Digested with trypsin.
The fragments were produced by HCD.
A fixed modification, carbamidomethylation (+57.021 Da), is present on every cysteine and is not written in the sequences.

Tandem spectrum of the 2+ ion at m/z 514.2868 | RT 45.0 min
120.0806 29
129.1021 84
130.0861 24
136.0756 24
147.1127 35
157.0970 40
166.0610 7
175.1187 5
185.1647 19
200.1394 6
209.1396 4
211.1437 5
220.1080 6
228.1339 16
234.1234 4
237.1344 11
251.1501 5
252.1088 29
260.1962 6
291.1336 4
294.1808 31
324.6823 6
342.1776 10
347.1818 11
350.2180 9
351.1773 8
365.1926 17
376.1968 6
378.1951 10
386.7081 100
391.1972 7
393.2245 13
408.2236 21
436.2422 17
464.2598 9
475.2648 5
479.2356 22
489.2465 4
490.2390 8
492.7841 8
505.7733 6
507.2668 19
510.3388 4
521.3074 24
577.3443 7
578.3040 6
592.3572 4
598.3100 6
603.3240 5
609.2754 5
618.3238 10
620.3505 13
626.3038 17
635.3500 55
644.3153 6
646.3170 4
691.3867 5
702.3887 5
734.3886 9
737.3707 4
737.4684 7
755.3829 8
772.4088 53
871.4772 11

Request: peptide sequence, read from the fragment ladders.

At charge 2+, a precursor m/z of 514.2868 gives a neutral mass of 1026.559 Da.

y series, read from the C-terminus, starting from water plus a proton (19.018):
y1 147.1127: +128.0949 = K
y2 294.1808: +147.0681 = F
y3 408.2236: +114.0428 = N
y4 521.3074: +113.0838 = L/I
y5 635.3500: +114.0426 = N
y6 772.4088: +137.0588 = H
y7 871.4772: +99.0684 = V
Interval from the last y ion to the full peptide (MH+): 156.09 = tentatively R, or G + V, order unknown

The b series is read from the N-terminus and starts from a proton (1.007):
b 157.0970: +156.0897 = tentatively R, or G + V, order unknown
b 393.2245: +236.1275 = tentatively H + V, order unknown
b 507.2668: +114.0423 = N
b 620.3505: +113.0837 = L/I
b 734.3886: +114.0381 = N
What remains between the final b ion and the whole peptide (MH+, less water)? 275.17 = tentatively F + K, order unknown

From these steps alone: <156.0897>VHNLNFK. Each L may be isoleucine.

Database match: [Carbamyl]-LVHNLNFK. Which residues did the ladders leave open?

[Carbamyl]-L accounts for the 156.0897 gap (calc. 156.090).
The whole peptide comes to 1026.561 Da, against 1026.559 measured.

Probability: 0.99
What each peak is:
mz,ion
386.7081,y6(2+)
129.1021,a1
635.3500,y5
772.4088,y6
157.0970,b1
147.1127,y1
294.1808,y2
120.0806,immonium F
252.1088,int(HN)
521.3074,y4
130.0861,y1-NH3
479.2356,int(HNLN)
408.2236,y3
507.2668,b4
436.2422,y7(2+)
365.1926,int(HNL)
228.1339,int(NL)
620.3505,b5
393.2245,b3
871.4772,y7
237.1344,int(VH)
342.1776,int(NLN)
618.3238,y5-NH3
378.1951,y6-NH3(2+)
734.3886,b6
464.2598,int(VHNL)
755.3829,y6-NH3
490.2390,b4-NH3
351.1773,int(VHN)
391.1972,y3-NH3
505.7733,precursor-NH3(2+)
200.1394,int(NL-CO)
603.3240,b5-NH3
592.3572,a5
489.2465,int(NLNF)
209.1396,int(VH-CO)